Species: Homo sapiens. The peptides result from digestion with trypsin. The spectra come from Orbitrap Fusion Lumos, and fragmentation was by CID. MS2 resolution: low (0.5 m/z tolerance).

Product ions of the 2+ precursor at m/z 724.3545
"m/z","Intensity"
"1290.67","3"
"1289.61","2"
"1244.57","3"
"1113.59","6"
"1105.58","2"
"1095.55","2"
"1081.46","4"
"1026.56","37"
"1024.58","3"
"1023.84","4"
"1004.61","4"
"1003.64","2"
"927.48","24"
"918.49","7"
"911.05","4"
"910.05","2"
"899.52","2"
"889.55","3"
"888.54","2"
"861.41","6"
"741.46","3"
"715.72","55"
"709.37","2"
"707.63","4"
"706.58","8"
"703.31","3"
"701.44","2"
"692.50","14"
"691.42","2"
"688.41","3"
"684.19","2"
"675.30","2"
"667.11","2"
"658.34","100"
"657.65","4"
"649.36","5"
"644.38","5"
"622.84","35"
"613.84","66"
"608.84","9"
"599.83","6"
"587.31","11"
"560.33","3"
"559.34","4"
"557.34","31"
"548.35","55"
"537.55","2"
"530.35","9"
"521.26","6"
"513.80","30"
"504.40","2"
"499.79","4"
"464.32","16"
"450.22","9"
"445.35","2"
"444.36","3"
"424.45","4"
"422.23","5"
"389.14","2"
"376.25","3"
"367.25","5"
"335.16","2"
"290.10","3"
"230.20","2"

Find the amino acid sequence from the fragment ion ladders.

Since the precursor at m/z 724.3545 has charge 2+, its neutral mass is 1446.694 Da.

Start at 19.018 (water plus a proton) and follow the y series from the C-terminus:
y ion 335.16: +316.14 = a gap that may be C(+57.02) + R (this step gives no order)
y ion 422.23: +87.07 = S
y ion 521.26: +99.03 = V
y ion 861.41: +340.15 = a gap, not read here
y ion 918.49: +57.08 = G
y ion 1081.46: +162.97 = Y
Delta (MH+ - last y): 366.24 = H with the terminal +229.16

b-ion ladder, read starting at the N-terminus, from a single proton (1.007):
b1 367.25: +366.24 = H with the terminal +229.16
b2 530.35: +163.10 = Y
b3 587.31: +56.96 = G
b5 741.46: +154.15 = a gap that may be G + P (this step gives no order)
b6 927.48: +186.02 = W
b7 1026.56: +99.08 = V
b8 1113.59: +87.03 = S
b9 1244.57: +130.98 = M
(MH+ - H2O) less the final b ion: 185.12 = a gap that may be A + N, or G + Q (this step gives no order)

These steps get as far as [+229.1629]-HYG<154.15>WVSM<185.12>, leaving the gaps open.

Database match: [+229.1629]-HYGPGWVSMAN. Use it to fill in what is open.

154.15 = PG (calculated 154.074)
185.12 = AN (calculated 185.080)
Calculated mass 1446.692 Da; observed 1446.694 Da.

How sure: 99%
What each peak is:
b10²⁺ 658.34
b9-H2O²⁺ 613.84
b8-H2O²⁺ 548.35
precursor-H2O²⁺ 715.72
b7 1026.56
b9²⁺ 622.84
b8²⁺ 557.34
b7²⁺ 513.80
b6 927.48
b6²⁺ 464.32
b3 587.31
b2 530.35
y9 918.49
b8 1113.59
y5 521.26
y8 861.41
b1 367.25
y4 422.23
y10 1081.46
a3 559.34
b5 741.46
b9 1244.57
b8-H2O 1095.55
a6 899.52
y3 335.16